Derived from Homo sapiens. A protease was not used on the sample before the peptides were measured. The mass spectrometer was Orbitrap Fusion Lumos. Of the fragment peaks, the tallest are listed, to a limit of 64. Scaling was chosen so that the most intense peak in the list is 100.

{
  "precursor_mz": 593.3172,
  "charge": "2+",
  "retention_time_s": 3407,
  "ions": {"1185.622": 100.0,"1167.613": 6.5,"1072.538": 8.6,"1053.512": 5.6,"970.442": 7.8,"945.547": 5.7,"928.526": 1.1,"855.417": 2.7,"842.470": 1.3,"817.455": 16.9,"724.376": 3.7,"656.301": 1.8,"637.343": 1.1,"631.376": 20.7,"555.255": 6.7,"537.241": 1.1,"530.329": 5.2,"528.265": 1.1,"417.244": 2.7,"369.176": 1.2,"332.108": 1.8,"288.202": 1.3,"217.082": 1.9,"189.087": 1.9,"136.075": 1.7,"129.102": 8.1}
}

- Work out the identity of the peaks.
  y2 = 288.20, b3 = 369.18, y3 = 417.24, y4 = 530.33, b4-H2O = 537.24, b4 = 555.26, y5 = 631.38, b5 = 656.30, y6 = 817.46, y7-NH3 = 928.53, y7 = 945.55, parent = 1185.62

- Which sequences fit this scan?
  (pyro)-QEKWTLERL, firm
Apparently also in the isolation window: SEDMSIRYW (2+), giving b2 = 217.08, b3 = 332.11, y4 = 637.34, y5 = 724.38, y6 = 855.42, y7 = 970.44